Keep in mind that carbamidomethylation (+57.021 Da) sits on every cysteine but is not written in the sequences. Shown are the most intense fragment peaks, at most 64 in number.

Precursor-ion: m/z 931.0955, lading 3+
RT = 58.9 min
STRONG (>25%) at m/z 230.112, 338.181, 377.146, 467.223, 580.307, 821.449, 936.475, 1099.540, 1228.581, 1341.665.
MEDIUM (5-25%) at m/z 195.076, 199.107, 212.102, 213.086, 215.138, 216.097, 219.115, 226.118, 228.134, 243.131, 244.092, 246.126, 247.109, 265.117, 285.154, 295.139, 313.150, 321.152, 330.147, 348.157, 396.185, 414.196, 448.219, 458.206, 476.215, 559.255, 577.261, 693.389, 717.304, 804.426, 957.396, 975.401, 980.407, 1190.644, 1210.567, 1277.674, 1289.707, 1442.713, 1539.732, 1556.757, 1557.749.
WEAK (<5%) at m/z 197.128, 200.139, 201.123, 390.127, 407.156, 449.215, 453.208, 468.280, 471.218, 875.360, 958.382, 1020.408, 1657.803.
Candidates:
1. TQM[+15.9949]VTSDNSGPTNTIEYDQLLEYR [very strong]
Modifications: oxidation on M3; Molecular formula: C117H183N31O46S; Theoretical neutral mass: 2790.2654 Da; Explained intensity: 85%; Bonds covered: 16 of 23; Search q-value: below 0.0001; Source protein: SEA domain-containing protein (PTTT1_LOCUS18493, A0A8J9SKB2); Position in protein: 270-293; Taxon: Phaeodactylum tricornutum; Neutral mass: 2790.265 Da
Peaks accounted for: y9 (1228.581); y2 (338.181); y8 (1099.540); b2 (230.112); y6 (821.449); y3 (467.223); y10 (1341.665); y7 (936.475); b3 (377.146); y4 (580.307); y5 (693.389); b4 (476.215); int. M[+15.9949]V (247.109); y11 (1442.713); int. M[+15.9949]V-28 (219.115); b3-64 (313.150); y6-17 (804.426); y9-18 (1210.567); int. TN (216.097); y12 13C (1557.749); int. TI (215.138); y12 (1556.757); b5 (577.261); int. IE (243.131); y12-17 (1539.732); b5-18 (559.255); int. M[+15.9949]VT (348.157); a4 (448.219); int. PT (199.107); int. DQ (244.092); b2-17 (213.086); b4-18 (458.206); int. M[+15.9949]VT-18 (330.147); int. PTNT (414.196); y2-17 (321.152); b2-18 (212.102); int. TI-18 (197.128); int. YDQ (407.156); int. VT (201.123); y13 (1657.803); b8-18 (875.360); y3-18 (449.215)

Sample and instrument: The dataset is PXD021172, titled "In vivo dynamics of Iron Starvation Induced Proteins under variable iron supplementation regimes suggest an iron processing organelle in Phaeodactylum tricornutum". Species of origin: Phaeodactylum tricornutum. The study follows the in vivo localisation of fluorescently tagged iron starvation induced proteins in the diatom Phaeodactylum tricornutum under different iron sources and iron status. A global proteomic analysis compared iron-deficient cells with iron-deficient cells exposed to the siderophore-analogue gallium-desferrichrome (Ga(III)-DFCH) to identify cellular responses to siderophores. Conditions of this sample: material: cells. Proteins were cut into peptides with trypsin. Instrument for these spectra: Q Exactive Plus.